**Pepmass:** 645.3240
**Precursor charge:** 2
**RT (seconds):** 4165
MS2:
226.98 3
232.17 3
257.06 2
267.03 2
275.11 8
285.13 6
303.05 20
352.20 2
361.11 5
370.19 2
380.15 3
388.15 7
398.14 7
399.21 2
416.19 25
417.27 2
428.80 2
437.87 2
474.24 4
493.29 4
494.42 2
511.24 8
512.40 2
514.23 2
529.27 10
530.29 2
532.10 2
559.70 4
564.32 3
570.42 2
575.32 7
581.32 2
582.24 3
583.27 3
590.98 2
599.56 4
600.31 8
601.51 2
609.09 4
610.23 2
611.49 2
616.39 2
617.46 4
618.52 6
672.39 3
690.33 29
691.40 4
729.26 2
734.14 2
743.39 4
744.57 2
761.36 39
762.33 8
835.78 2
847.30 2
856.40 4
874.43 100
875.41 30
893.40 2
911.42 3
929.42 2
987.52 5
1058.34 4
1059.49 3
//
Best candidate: (+26)-EM(ox)ILADTLEGR
ID confidence: 75%
Alternative assignments: none of these, probability 25%
Fragment matches: y2 at 232.17; a2 at 275.11; b2-H2O at 285.13; b2 at 303.05; y3 at 361.11; a3 at 388.15; b3-H2O at 398.14; b3-H2O isotope at 399.21; b3 at 416.19; b3 isotope at 417.27; y4 at 474.24; b4-H2O at 511.24; b4-H2O isotope at 512.40; b4 at 529.27; b4 isotope at 530.29; y5 at 575.32; b5-H2O at 582.24; b5 at 600.31; b5 isotope at 601.51; y6-H2O at 672.39; y6 at 690.33; y6 isotope at 691.40; y7-H2O at 743.39; y7 at 761.36; y7 isotope at 762.33; y8-H2O at 856.40; y8 at 874.43; y8 isotope at 875.41; b8-H2O at 911.42; b8 at 929.42; y9 at 987.52

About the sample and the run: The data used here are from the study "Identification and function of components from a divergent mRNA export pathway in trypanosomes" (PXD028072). Sample from Trypanosoma cruzi Dm28c. Recorded for this sample: strain: Dm28c; genotype: wild type. Digest: trypsin. The spectra were recorded on LTQ Orbitrap XL ETD. Expect fragment mass errors of up to 0.5 m/z.